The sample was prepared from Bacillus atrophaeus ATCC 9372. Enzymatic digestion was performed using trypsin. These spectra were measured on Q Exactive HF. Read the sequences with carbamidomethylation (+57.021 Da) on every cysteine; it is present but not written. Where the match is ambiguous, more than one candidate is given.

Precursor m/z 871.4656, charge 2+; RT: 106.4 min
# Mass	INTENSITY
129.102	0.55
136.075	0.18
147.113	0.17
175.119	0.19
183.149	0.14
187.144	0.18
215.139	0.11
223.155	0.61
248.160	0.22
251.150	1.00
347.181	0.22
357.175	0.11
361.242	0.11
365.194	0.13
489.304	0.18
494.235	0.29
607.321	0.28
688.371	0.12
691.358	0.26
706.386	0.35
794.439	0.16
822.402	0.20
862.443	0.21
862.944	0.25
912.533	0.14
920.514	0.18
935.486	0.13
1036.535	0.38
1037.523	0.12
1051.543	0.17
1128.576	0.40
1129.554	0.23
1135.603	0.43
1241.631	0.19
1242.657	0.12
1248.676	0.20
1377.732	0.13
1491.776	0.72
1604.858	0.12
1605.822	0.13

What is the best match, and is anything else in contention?
HLNEIVTLMSDQLTK [99%]

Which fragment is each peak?
y1-H2O+ 129.102, y1+ 147.113, TL-CO internal 187.144, TL internal 215.139, a2+ 223.155, y2+ 248.160, b2+ 251.150, b3-H2O+ 347.181, LNE internal 357.175, y3+ 361.242, b3+ 365.194, y4+ 489.304, b4+ 494.235, b5+ 607.321, b6-H2O+ 688.371, y6+ 691.358, b6+ 706.386, y7+ 822.402, prec-NH3++ 862.944, b8+ 920.514, y8+ 935.486, y9+ 1036.535, y10+ 1135.603, y11+ 1248.676, y12+ 1377.732, y13+ 1491.776, y14+ 1604.858

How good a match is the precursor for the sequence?
The error is +4.9 ppm relative to the theoretical m/z of 871.4613.

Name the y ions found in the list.
y1, y2, y3, y4, y6, y7, y8, y9, y10, y11, y12, y13 and y14.

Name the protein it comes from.
ClpC (BATR1942_19040, A0ABN3ZFB9), residues 718 to 732.

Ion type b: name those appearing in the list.
b2, b3, b4, b5, b6 and b8.